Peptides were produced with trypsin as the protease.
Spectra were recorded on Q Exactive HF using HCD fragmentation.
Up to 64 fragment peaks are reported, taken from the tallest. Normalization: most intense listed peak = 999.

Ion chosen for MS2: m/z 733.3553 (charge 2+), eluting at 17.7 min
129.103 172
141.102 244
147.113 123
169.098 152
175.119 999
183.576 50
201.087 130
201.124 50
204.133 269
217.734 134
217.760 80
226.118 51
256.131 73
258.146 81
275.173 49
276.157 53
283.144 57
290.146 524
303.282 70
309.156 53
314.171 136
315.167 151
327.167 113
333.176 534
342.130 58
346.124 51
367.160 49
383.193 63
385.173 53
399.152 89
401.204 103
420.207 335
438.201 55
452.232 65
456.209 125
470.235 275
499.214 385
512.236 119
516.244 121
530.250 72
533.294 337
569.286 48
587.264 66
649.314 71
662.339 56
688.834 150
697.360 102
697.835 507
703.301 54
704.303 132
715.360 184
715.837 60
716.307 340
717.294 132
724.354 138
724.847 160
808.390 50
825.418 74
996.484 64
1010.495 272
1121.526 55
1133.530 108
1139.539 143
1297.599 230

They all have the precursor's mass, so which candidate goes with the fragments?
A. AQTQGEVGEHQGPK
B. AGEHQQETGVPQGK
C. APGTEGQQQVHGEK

Choice C (APGTEGQQQVHGEK).

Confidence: very high, 99%
Interpreted peaks:
129.103 → y1-H2O
141.102 → a2
147.113 → y1
169.098 → b2
226.118 → b3
256.131 → internal PGT
258.146 → y2-H2O
276.157 → y2
309.156 → b4-H2O
315.167 → y3-H2O
327.167 → b4
333.176 → y3
385.173 → internal PGTE
438.201 → b5-H2O
452.232 → y4-H2O
456.209 → b5
470.235 → y4
587.264 → b12-NH3^2
649.314 → y12^2
688.834 → y13-H2O^2
697.360 → y6
697.835 → y13^2
724.354 → p-H2O^2
724.847 → p-NH3^2
808.390 → y7-NH3
825.418 → y7
996.484 → b10
1010.495 → y9
1121.526 → y10-H2O
1133.530 → b11
1139.539 → y10
1297.599 → y12